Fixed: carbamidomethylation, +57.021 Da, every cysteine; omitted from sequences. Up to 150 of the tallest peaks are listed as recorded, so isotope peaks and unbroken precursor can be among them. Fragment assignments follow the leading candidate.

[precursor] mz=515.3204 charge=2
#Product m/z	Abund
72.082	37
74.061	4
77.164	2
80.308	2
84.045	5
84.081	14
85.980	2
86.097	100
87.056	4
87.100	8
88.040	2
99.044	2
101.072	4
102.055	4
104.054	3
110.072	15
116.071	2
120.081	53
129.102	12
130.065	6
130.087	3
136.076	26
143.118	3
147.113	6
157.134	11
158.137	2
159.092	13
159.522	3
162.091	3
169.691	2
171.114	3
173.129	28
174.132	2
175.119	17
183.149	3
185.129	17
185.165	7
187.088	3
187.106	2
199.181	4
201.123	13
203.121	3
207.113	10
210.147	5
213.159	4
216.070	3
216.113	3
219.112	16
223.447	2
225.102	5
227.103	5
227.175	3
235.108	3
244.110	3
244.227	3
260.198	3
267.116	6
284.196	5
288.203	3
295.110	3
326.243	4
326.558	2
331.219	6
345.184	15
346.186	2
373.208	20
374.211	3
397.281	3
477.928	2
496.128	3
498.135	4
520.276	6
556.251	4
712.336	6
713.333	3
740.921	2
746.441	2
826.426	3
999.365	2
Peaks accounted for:
- 147.113: y1 +K
- 373.208: y3 +PE
- 520.276: y4 +F
- 746.441: y6 +LL
- 185.129: b2 +IA
- 284.196: b3 +V
- 397.281: b4 +L
- 129.102: y1-H2O
- 130.087: y1-NH3
- 157.134: a2
- 143.118: AV-CO internal
- 171.114: AV internal
- 185.165: VL-CO internal
- 199.181: LL-CO internal
- 213.159: VL internal
- 227.103: PE internal
- 227.175: LL internal
- 326.243: VLL internal
- 72.082: imm(V)
- 84.045: imm(E-H2O)
- 84.081: imm(K-NH3)
- 86.097: imm(L/I)
- 102.055: imm(E)
- 120.081: imm(F)
- 87.100: imm(L/I) M+1
- 158.137: a2 M+1
- 374.211: y3 M+1
Ranking: {"IAVLLFPEK": "confident"}
Mods: none | Chemical formula: C51H84N10O12 | Theoretical neutral mass: 1028.6270 Da | Explained intensity: 54% | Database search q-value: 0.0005 | Precursor neutral mass: 1028.626 Da

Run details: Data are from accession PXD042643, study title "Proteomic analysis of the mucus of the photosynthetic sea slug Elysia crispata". organism=Elysia crispata. The study characterises the protein composition of mucus secreted by the photosynthetic sea slug Elysia crispata. Mucus was collected from laboratory-reared adults as three pooled samples (seven animals each) to assess sampling reproducibility and annotate mucus protein functions. Conditions of this sample: material: mucus; time: adult. Proteins were subjected to digestion with trypsin. How were the spectra acquired? On Q Exactive, using HCD.